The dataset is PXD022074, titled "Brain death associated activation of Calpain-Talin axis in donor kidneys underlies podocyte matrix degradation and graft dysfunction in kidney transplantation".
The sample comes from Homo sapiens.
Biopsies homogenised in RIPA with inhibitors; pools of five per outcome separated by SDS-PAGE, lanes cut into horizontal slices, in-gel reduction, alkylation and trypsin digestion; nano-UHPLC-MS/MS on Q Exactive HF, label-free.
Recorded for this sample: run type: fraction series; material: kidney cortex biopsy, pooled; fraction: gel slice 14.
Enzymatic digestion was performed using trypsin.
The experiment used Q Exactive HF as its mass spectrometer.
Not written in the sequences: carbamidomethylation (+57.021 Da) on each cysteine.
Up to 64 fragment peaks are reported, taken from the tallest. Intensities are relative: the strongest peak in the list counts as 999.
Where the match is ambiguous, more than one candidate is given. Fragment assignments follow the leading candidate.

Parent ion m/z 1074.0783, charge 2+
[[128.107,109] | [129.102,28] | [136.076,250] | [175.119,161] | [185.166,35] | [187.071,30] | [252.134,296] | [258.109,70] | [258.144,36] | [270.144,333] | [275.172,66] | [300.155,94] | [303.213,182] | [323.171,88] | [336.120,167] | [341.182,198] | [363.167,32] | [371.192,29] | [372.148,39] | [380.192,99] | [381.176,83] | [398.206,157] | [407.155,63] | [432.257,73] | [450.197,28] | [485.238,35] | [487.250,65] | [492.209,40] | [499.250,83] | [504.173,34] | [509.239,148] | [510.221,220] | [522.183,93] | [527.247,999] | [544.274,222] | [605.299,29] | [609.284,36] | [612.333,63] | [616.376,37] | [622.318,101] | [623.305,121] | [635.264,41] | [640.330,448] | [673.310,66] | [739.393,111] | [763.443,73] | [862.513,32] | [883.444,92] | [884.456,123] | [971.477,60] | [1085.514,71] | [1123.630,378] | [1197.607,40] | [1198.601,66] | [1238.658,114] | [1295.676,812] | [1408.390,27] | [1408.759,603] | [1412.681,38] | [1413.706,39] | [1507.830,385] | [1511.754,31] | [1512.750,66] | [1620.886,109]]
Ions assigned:
- 128.107: a1
- 175.119: y1
- 187.071: internal-GE
- 252.134: b2-H2O
- 258.109: internal-AGE
- 258.144: internal-EK
- 270.144: b2
- 300.155: internal-GEI
- 303.213: y2
- 323.171: b3-H2O
- 341.182: b3
- 371.192: internal-AGEI
- 380.192: b4-H2O
- 381.176: b4-NH3
- 398.206: b4
- 432.257: y3
- 499.250: a5
- 509.239: b5-H2O
- 510.221: b5-NH3
- 527.247: b5
- 612.333: a6
- 616.376: y5
- 622.318: b6-H2O
- 623.305: b6-NH3
- 640.330: b6
- 739.393: b7
- 763.443: y6
- 862.513: y7
- 1123.630: y10
- 1238.658: y11
- 1295.676: y12
- 1408.759: y13
- 1507.830: y14
Peptide: (ac)-LNAGEIVIGDGGFVFALEKR [likely]
Observed mass: 2146.142 Da